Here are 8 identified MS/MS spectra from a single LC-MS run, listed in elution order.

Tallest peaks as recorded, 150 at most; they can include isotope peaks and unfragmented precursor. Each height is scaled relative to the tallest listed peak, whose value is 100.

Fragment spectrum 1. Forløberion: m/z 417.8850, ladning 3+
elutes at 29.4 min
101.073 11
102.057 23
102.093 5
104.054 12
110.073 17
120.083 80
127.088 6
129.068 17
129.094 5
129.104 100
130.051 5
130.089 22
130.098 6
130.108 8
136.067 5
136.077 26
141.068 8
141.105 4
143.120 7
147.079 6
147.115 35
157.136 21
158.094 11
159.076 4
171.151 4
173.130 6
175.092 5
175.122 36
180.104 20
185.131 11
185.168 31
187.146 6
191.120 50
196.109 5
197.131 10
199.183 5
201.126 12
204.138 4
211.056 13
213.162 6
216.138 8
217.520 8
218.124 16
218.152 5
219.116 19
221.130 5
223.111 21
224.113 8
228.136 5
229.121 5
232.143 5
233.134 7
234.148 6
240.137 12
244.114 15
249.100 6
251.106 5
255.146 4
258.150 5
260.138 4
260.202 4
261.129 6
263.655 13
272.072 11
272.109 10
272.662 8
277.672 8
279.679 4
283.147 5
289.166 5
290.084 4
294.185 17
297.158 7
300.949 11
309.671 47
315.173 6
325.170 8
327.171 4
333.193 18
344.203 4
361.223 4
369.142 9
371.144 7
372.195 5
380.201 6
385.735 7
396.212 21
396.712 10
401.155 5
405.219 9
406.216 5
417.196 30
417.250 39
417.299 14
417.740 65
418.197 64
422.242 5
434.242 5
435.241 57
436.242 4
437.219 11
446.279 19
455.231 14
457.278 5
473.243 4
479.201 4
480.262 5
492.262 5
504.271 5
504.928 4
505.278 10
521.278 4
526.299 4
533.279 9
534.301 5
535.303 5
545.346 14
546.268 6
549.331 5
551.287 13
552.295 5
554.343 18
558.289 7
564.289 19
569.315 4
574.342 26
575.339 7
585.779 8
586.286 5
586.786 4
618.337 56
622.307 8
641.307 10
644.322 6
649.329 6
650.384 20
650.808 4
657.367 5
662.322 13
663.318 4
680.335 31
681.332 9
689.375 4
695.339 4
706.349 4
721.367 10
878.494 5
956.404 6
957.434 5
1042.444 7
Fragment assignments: y1 (147.115); y2 (294.185); y3 (422.242); y4 (551.287); y5 (680.335); b2 (258.150); b3 (315.173); b5 (473.243); y1-H2O (129.104); y1-NH3 (130.089); y3-NH3 (405.219); y4-H2O (533.279); y5-H2O (662.322); b2-H2O (240.137); b3-H2O (297.158); b5-H2O (455.231); a1 (102.057); imm(Q) (101.073); imm(F) (120.083); y4+i (552.295); y5+i (681.332)
Ranked matches:
1. EKGTGVEEQFK (99%)
Calculated monoisotopic mass: 1250.6143 Da | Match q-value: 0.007 | Protein match: MBL fold metallo-hydrolase (RAK27_14340, A0AAW9K7U0)

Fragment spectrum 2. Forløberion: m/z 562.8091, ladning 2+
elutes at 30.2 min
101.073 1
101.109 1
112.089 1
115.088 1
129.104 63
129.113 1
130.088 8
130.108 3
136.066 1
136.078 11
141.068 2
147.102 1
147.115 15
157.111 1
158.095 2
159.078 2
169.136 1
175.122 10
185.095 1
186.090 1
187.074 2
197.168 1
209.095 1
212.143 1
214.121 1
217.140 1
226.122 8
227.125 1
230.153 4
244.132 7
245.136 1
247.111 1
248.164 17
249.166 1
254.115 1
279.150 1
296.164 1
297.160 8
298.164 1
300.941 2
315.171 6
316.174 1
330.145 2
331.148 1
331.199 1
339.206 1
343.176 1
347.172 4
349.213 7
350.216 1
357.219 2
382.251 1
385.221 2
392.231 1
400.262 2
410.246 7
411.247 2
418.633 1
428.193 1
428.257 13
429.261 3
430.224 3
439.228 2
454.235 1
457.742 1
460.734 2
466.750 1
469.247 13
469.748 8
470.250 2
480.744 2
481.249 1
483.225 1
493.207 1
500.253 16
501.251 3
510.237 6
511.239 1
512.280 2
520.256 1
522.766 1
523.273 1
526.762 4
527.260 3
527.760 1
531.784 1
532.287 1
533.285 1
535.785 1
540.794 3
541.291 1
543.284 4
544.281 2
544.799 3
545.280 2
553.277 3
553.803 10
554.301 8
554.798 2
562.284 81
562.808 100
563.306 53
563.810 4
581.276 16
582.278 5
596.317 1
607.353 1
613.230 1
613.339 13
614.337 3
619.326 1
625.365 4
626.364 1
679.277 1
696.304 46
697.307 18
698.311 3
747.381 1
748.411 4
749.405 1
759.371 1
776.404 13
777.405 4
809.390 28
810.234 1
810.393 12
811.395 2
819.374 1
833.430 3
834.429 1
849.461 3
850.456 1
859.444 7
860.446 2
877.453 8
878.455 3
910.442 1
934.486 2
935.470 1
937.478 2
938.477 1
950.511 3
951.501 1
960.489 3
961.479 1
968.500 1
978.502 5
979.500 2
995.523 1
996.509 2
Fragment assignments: y1 (147.115); y2 (248.164); y3 (349.213); y4 (512.280); y5 (625.365); y8 (968.500); b3 (385.221); b4 (500.253); b5 (613.339); b6 (776.404); b7 (877.453); b7²⁺ (439.228); b8 (978.502); y1-H2O (129.104); y1-NH3 (130.088); y2-H2O (230.153); y3-H2O (331.199); y5-H2O (607.353); b4-NH3 (483.225); b5-NH3 (596.317); b6-NH3 (759.371); b7-H2O (859.444); b7-H2O²⁺ (430.224); b8-H2O (960.489); b8-NH3 (961.479); b8-H2O²⁺ (480.744); a1 (129.113); a6 (748.411); a7 (849.461); a8 (950.511); prec-H2O²⁺ (553.803); prec²⁺ (562.808); imm(K) (101.109); imm(R-NH3) (112.089); imm(Y) (136.078); y1-H2O+i (130.108); y2+i (249.166); y3+i (350.216); b8-H2O²⁺+i (481.249); b4+i (501.251); prec-H2O²⁺+i (554.301); prec²⁺+i (563.306); prec²⁺+2i (563.810); b5+i (614.337); y5+i (626.364); b6+i (777.405); b7-H2O+i (860.446); b7+i (878.455); b8+i (979.500)
Ranked matches:
1. RVEDIYTTK (99%)
Calculated monoisotopic mass: 1123.5873 Da | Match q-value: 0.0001 | Protein match: Protein translocase subunit SecA (secA, A0AAW9JZ44)

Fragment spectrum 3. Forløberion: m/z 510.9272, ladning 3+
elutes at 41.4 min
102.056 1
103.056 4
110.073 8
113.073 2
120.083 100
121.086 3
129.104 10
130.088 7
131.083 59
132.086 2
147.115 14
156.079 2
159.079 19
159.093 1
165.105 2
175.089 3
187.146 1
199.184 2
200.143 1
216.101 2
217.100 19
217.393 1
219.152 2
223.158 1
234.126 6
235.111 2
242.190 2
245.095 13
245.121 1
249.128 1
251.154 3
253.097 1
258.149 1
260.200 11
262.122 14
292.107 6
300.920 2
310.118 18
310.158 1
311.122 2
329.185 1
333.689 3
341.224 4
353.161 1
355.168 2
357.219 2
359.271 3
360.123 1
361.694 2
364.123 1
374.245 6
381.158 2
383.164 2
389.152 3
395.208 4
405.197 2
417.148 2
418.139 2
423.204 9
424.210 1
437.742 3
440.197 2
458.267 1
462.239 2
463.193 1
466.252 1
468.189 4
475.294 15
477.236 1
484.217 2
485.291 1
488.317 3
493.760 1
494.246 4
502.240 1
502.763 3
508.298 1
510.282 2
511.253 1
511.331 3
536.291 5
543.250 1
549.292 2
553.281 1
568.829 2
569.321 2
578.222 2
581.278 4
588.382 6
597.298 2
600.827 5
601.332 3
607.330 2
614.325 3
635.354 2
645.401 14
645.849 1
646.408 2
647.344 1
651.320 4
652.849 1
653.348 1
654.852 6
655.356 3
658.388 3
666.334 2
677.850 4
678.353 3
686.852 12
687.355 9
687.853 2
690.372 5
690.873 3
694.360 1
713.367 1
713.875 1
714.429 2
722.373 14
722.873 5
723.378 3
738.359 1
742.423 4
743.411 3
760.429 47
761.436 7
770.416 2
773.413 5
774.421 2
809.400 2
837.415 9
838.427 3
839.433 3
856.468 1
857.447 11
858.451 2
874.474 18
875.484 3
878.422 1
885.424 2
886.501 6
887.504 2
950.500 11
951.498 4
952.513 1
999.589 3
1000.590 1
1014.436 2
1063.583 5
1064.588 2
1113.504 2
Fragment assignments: y1 (147.115); y2 (260.200); y3 (359.271); y4 (488.317); y5 (635.354); y6 (722.373); y6²⁺ (361.694); y7 (837.415); y8 (950.500); y9 (1063.583); y10²⁺ (600.827); y12²⁺ (686.852); b2 (159.079); b3 (216.101); b5 (468.189); b6 (581.278); b7 (694.360); b8 (809.400); b8²⁺ (405.197); y1-H2O (129.104); y1-NH3 (130.088); y2-H2O (242.190); y6-CH4SO (658.388); y7-CH4SO (773.413); y8-CH4SO (886.501); y9-CH4SO (999.589); y10-CH4SO²⁺ (568.829); y12-CH4SO²⁺ (654.852); y12-H2O²⁺ (677.850); y13-H2O²⁺ (713.367); b9-H2O (878.422); a2 (131.083); a5 (440.197); a6 (553.281); internal GDH (310.118); internal SM(ox)E (364.123); internal AGDH (381.158); internal GDHL (423.204); internal LDSM(ox) (463.193); imm(E) (102.056); imm(H) (110.073); a2+i (132.086); internal GDH+i (311.122); internal GDHL+i (424.210); y10²⁺+i (601.332); y12-CH4SO²⁺+i (655.356); y12-H2O²⁺+i (678.353); y12²⁺+i (687.355); y12²⁺+2i (687.853); y13-H2O²⁺+i (713.875); y6+i (723.378); y7-CH4SO+i (774.421); y8-CH4SO+i (887.504); y8+i (951.498); y9-CH4SO+i (1000.590); y9+i (1064.588)
Ranked matches:
1. SAGDHLLDSM(ox)EVIK (99%)
Calculated monoisotopic mass: 1529.7396 Da | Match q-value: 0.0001 | Protein match: Helix-turn-helix transcriptional regulator (RAK27_03760, A0AAW9JW89)

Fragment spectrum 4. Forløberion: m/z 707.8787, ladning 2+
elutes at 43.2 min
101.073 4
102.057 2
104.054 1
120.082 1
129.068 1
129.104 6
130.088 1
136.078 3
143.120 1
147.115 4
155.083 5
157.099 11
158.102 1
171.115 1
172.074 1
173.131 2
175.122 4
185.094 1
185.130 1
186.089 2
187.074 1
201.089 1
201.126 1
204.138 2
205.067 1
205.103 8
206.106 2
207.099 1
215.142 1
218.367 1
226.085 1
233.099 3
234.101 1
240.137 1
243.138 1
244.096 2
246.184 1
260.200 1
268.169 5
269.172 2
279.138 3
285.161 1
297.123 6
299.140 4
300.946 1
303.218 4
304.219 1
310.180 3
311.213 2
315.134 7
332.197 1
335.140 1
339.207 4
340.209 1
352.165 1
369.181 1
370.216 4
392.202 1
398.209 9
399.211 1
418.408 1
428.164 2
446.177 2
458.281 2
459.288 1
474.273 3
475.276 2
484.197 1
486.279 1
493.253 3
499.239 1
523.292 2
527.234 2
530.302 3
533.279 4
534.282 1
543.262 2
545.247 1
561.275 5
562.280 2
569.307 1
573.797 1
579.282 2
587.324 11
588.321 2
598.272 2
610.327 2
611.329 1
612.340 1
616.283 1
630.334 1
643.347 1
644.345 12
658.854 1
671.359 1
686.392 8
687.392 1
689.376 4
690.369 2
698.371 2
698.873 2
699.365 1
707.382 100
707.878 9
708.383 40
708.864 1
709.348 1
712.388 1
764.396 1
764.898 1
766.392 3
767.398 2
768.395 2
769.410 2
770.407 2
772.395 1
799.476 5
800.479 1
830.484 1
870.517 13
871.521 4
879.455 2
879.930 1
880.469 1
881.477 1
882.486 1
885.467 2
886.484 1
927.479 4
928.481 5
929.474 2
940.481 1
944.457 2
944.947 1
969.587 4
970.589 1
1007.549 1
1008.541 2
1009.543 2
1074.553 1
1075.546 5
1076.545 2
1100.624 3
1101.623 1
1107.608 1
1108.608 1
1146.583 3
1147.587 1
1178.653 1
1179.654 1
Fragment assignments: y1 (147.115); y2 (204.138); y4 (332.197); y6 (530.302); y7 (587.324); y8 (686.392); y9 (799.476); y10 (870.517); y11 (969.587); y12 (1100.624); b2 (187.074); b3 (315.134); b4 (446.177); b5 (545.247); b6 (616.283); b9 (885.467); y1-H2O (129.104); y1-NH3 (130.088); y7-H2O (569.307); y7-H2O²⁺ (285.161); b3-H2O (297.123); b4-H2O (428.164); b5-H2O (527.234); b6-H2O (598.272); a1 (102.057); prec-NH3²⁺ (699.365); prec²⁺ (707.878); internal GAG (186.089); imm(Q) (101.073); imm(M) (104.054); y8+i (687.392); y9+i (800.479); y10+i (871.521); y11+i (970.589); y12+i (1101.623)
Ranked matches:
1. EGQMVAIVGPTGAGK (99%)
Calculated monoisotopic mass: 1413.7286 Da | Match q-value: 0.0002

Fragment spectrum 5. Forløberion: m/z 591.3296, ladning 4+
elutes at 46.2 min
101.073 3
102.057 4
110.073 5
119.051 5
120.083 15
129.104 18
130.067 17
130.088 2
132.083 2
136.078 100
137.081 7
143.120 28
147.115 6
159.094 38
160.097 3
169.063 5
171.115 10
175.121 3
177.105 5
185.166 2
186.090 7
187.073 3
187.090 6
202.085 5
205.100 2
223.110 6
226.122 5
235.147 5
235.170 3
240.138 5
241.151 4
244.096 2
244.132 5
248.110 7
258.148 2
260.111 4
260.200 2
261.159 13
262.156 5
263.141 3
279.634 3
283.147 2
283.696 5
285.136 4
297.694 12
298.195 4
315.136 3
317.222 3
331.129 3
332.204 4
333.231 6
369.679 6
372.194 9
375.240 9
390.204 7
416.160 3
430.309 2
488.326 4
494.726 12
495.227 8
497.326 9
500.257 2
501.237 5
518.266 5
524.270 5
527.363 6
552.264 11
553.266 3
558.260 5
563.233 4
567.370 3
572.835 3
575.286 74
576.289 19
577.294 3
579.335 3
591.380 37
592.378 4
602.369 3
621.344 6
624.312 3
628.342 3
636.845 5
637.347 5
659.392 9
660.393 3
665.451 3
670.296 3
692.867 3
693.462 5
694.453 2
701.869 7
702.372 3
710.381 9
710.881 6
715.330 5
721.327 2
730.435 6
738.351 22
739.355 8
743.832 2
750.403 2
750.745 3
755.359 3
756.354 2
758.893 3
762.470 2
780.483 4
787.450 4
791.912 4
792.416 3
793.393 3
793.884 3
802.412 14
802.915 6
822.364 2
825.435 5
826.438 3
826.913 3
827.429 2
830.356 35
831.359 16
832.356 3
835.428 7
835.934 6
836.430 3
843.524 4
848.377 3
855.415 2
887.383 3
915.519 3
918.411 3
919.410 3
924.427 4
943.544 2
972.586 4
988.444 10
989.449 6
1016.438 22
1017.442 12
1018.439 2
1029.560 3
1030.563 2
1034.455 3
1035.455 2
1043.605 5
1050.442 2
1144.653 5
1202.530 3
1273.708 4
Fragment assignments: y1 (175.121); y2 (262.156); y3 (375.240); y4 (488.326); y5 (602.369); y6 (659.392); y7 (787.450); y8 (915.519); y9 (1029.560); y10²⁺ (579.335); y11²⁺ (636.845); y12²⁺ (710.381); y13²⁺ (791.912); y14²⁺ (835.428); y19³⁺ (750.403); b4 (497.326); b5²⁺ (297.694); b7 (780.483); b8 (943.544); y12-NH3²⁺ (701.869); y14-NH3²⁺ (826.913); b7-H2O (762.470); imm(Q) (101.073); imm(F) (120.083); imm(Y) (136.078); imm(Y)+i (137.081); b5²⁺+i (298.195); y11²⁺+i (637.347); y6+i (660.393); y12-NH3²⁺+i (702.372); y12²⁺+i (710.881); y13²⁺+i (792.416); y14²⁺+i (835.934); y14²⁺+2i (836.430); y9+i (1030.563)
Ranked matches:
1. INRLPVSYFDKNQQGNILSR (99%)
Calculated monoisotopic mass: 2361.2553 Da | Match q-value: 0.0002
Probably mixed in: EGVFHYDWYGQENK (3+, m/z 591.27): y1 (147.115); b2 (187.073); y2 (261.159); y3 (390.204); y4 (518.266); y5 (575.286); y6 (738.351); y7 (924.427); b8 (1034.455); y9 (1202.530)

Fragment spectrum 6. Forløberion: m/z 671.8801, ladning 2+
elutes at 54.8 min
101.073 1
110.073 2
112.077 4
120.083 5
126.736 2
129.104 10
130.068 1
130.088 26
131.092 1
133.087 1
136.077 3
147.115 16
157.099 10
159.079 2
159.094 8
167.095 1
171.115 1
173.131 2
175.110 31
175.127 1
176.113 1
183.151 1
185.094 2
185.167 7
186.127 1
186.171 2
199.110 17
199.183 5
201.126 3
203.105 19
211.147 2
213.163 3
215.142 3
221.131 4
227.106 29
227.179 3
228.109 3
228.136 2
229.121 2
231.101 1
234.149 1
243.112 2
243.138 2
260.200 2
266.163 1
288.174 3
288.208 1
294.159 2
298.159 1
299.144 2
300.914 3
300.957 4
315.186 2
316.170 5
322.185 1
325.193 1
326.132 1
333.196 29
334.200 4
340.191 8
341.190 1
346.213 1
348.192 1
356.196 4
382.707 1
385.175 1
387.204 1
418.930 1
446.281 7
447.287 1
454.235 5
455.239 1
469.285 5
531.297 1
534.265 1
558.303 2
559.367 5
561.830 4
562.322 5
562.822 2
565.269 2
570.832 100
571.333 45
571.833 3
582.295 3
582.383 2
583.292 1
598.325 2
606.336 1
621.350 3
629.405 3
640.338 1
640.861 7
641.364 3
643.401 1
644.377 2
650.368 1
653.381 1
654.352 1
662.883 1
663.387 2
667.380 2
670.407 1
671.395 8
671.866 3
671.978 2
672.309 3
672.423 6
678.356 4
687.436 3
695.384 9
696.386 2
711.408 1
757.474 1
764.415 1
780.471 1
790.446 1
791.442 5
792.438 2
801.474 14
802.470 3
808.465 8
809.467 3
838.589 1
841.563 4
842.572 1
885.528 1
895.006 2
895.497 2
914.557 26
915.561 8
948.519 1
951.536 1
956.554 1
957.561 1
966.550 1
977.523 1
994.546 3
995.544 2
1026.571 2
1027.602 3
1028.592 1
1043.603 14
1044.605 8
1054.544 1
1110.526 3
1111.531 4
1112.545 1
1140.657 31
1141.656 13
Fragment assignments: y1 (147.115); y2 (333.196); y3 (446.281); y4 (559.367); y6 (801.474); y7 (914.557); y8 (1043.603); y9 (1140.657); y9²⁺ (570.832); y10²⁺ (621.350); b2 (203.105); y1-H2O (129.104); y1-NH3 (130.088); y2-H2O (315.186); y2-NH3 (316.170); y8-NH3 (1026.571); y9-H2O²⁺ (561.830); y9-NH3²⁺ (562.322); b2-H2O (185.094); a2 (175.110); internal TP-CO (171.115); internal TP (199.110); internal LI-CO (199.183); internal EL-CO (215.142); internal PE (227.106); internal LI (227.179); internal LN (228.136); internal NQ (243.112); internal EL (243.138); internal PEL (340.191); internal LNQ (356.196); internal PELN (454.235); internal LNQL (469.285); internal PELNQ (582.295); internal PELNQL (695.384); imm(Q) (101.073); imm(W) (159.094); y1-NH3+i (131.092); a2+i (176.113); internal PE+i (228.109); y2+i (334.200); y3+i (447.287); internal PELN+i (455.239); y9-NH3²⁺+i (562.822); y9²⁺+i (571.333); y9²⁺+2i (571.833); internal PELNQL+i (696.386); y6+i (802.470); y7+i (915.561); y8+i (1044.605); y9+i (1141.656)
Ranked matches:
1. TTPELNQLIWK (99%)
Calculated monoisotopic mass: 1341.7293 Da | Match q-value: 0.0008 | Protein match: ClbS/DfsB family four-helix bundle protein (RAK27_03565, A0AAW9K2P7)

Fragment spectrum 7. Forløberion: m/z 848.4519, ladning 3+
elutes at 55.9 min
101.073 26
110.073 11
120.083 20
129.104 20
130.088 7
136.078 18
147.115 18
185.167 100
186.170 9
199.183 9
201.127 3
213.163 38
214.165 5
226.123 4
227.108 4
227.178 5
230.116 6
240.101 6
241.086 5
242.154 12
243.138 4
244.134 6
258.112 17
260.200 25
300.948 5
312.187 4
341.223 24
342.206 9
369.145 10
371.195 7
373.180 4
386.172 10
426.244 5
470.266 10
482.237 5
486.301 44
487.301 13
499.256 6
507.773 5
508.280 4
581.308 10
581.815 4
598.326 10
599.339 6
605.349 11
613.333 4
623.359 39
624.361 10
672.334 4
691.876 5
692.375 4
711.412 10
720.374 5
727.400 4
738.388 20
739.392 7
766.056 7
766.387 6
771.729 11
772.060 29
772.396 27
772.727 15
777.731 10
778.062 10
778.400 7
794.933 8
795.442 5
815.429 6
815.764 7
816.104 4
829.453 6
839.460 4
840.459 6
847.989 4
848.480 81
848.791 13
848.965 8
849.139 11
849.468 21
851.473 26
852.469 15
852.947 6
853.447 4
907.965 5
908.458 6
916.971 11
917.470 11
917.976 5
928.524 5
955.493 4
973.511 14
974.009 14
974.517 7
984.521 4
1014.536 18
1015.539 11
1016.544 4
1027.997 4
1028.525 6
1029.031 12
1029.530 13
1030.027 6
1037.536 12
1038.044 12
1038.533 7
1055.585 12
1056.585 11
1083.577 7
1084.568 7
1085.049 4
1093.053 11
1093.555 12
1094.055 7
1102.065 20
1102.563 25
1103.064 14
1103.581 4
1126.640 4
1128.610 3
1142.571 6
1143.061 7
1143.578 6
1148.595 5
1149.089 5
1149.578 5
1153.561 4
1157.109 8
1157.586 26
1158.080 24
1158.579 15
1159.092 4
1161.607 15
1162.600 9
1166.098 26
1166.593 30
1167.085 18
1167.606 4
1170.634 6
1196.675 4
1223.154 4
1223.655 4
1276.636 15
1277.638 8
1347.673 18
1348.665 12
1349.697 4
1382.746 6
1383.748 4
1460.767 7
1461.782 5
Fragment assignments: y1 (147.115); y2 (260.200); y4 (486.301); y5 (623.359); y5²⁺ (312.187); y6 (738.388); y7 (851.473); y7²⁺ (426.244); y8 (1014.536); y8²⁺ (507.773); y9 (1161.607); y9²⁺ (581.308); y10 (1276.636); y11 (1347.673); y12 (1460.767); y13²⁺ (794.933); y15²⁺ (916.971); y16²⁺ (973.511); y17²⁺ (1037.536); y18²⁺ (1102.065); y19²⁺ (1166.098); y19³⁺ (777.731); y20³⁺ (815.429); b2 (213.163); b3 (341.223); b4 (470.266); b5 (598.326); b6 (711.412); b7 (840.459); b8 (955.493); b9 (1083.577); b10 (1196.675); b12 (1382.746); b12²⁺ (691.876); b19²⁺ (1142.571); y1-H2O (129.104); y1-NH3 (130.088); y5-H2O (605.349); y6-H2O (720.374); y8-NH3²⁺ (499.256); y15-H2O²⁺ (907.965); y17-NH3²⁺ (1029.031); y18-H2O²⁺ (1093.053); y19-NH3²⁺ (1157.586); a2 (185.167); a9 (1055.585); internal PE (227.108); internal QE-CO (230.116); internal QE-H2O (240.101); internal IQ (242.154); internal IE (243.138); internal DK (244.134); internal QE (258.112); internal IQE (371.195); internal QEQ (386.172); imm(Q) (101.073); imm(H) (110.073); imm(F) (120.083); imm(Y) (136.078); a2+i (186.170); b2+i (214.165); y4+i (487.301); y9²⁺+i (581.815); y5+i (624.361); b12²⁺+i (692.375); y6+i (739.392); y19³⁺+i (778.062); y19³⁺+2i (778.400); y20³⁺+i (815.764); y20³⁺+2i (816.104); y15²⁺+i (917.470); y15²⁺+2i (917.976); y16²⁺+i (974.009); y16²⁺+2i (974.517); y8+i (1015.539); y8+2i (1016.544); y17-NH3²⁺+i (1029.530); y17-NH3²⁺+2i (1030.027); y17²⁺+i (1038.044); a9+i (1056.585); y18-H2O²⁺+i (1093.555); y18-H2O²⁺+2i (1094.055); y18²⁺+i (1102.563); y18²⁺+2i (1103.064); y19-NH3²⁺+i (1158.080); y19-NH3²⁺+2i (1158.579); y19²⁺+i (1166.593); y19²⁺+2i (1167.085); y10+i (1277.638); y11+i (1348.665); b12+i (1383.748); y12+i (1461.782)
Ranked matches:
1. VIQEQIEDKIADFYLDHPEIK (99%)
Calculated monoisotopic mass: 2542.2955 Da | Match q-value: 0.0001 | Protein match: ATP-dependent Clp protease ATP-binding subunit (RAK27_07460, A0AAW9K242)

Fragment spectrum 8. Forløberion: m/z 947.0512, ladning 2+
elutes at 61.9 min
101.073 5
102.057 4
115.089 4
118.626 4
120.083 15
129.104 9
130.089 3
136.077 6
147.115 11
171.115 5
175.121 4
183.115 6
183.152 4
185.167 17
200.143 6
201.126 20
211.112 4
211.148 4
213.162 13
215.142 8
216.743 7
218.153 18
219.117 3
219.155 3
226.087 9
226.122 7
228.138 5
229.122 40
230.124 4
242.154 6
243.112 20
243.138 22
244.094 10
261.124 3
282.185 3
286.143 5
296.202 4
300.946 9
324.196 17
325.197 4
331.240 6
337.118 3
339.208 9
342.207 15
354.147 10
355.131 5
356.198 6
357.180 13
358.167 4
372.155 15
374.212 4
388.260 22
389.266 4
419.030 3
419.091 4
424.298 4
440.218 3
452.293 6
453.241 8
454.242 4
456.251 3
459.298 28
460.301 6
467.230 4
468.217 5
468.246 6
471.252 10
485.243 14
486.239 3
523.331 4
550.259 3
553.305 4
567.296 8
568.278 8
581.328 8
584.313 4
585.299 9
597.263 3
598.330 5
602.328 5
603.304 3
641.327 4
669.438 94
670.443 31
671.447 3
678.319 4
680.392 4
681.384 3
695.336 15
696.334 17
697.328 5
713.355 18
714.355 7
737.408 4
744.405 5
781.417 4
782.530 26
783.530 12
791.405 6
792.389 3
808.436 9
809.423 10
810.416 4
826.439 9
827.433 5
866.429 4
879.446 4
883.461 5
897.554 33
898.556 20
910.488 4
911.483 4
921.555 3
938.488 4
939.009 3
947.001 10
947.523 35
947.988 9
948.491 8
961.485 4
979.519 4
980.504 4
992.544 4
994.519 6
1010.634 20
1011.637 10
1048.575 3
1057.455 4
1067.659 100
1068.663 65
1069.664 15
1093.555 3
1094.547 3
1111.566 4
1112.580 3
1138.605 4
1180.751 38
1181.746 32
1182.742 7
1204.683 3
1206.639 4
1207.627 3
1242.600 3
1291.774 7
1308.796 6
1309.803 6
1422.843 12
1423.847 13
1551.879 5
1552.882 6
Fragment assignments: y1 (147.115); y2 (218.153); y3 (331.240); y4 (388.260); y5 (459.298); y7 (669.438); y8 (782.530); y9 (897.554); y10 (1010.634); y11 (1067.659); y12 (1180.751); y13 (1308.796); y14 (1422.843); y15 (1551.879); b2 (229.122); b3 (342.207); b4 (471.252); b5 (585.299); b6 (713.355); b7 (826.439); b8 (883.461); b10 (1111.566); y1-H2O (129.104); y1-NH3 (130.089); y2-H2O (200.143); y13-NH3 (1291.774); b2-H2O (211.112); b3-H2O (324.196); b4-H2O (453.241); b6-H2O (695.336); b6-NH3 (696.334); b7-H2O (808.436); b7-NH3 (809.423); b8-NH3 (866.429); b9-NH3 (979.519); b10-H2O (1093.555); b10-NH3 (1094.547); b11-H2O (1206.639); b11-NH3 (1207.627); a1 (102.057); a2 (201.126); internal LG (171.115); internal IP-CO (183.152); internal VL-CO (185.167); internal IP (211.148); internal VL (213.162); internal LE-CO (215.142); internal EN-H2O (226.087); internal QL (242.154); internal NQ (243.112); internal LE (243.138); internal EN (244.094); internal PIA (282.185); internal GLD (286.143); internal PIAG (339.208); internal ENQ-H2O (354.147); internal NQL (356.198); internal LEN (357.180); internal ENQ (372.155); internal PIAGL (452.293); internal VLEN (456.251); internal LENQ (485.243); internal PIAGLA (523.331); imm(Q) (101.073); y2+i (219.155); b2+i (230.124); b3-H2O+i (325.197); y4+i (389.266); b4-H2O+i (454.242); y5+i (460.301); y7+i (670.443); y7+2i (671.447); b6+i (714.355); y8+i (783.530); y9+i (898.556); y10+i (1011.637); y11+i (1068.663); y11+2i (1069.664); y12+i (1181.746); y12+2i (1182.742); y13+i (1309.803); y14+i (1423.847); y15+i (1552.882)
Ranked matches:
1. EVLENQLGLDIPIAGLAK (99%)
Calculated monoisotopic mass: 1892.0619 Da | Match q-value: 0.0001 | Protein match: UvrABC system protein C (uvrC, A0AAW9JUW2)

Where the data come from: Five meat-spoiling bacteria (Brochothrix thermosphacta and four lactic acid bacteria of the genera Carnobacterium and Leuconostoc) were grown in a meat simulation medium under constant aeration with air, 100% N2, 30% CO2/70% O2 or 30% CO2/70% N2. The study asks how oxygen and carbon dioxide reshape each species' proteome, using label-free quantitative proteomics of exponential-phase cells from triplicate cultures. Sample conditions: material: bacterial cells; medium: meat simulation medium; time: exponential growth phase. The protein sample was treated with trypsin for digestion. Fragment spectra were generated by HCD and measured on Q Exactive HF-X.